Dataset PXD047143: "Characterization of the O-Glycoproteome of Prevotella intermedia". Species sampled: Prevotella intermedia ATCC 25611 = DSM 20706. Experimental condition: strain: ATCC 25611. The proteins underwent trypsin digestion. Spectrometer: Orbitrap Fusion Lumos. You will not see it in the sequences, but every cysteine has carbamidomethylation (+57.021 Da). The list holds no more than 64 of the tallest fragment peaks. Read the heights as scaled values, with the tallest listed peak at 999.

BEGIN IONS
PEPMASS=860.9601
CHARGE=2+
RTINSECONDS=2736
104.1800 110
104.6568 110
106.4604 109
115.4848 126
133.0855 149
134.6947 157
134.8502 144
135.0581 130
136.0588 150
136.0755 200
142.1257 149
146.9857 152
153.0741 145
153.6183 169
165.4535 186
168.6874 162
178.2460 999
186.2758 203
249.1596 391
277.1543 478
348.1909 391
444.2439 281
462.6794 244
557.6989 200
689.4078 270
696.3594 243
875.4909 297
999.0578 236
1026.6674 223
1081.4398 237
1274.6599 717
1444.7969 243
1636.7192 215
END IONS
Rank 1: IYAVGDNLWLWSKR, good, 90%
Mass error: -2.3 ppm | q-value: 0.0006 | Measured neutral mass: 1719.906 Da | Order taken from the database: I1-Y2, G5-L8, L10-R14
Ion assignments:
Imm-Y: 136.0755
a2+: 249.1596
b2+: 277.1543
b3+: 348.1909
y5+: 689.4078
y6+: 875.4909
y10+: 1274.6599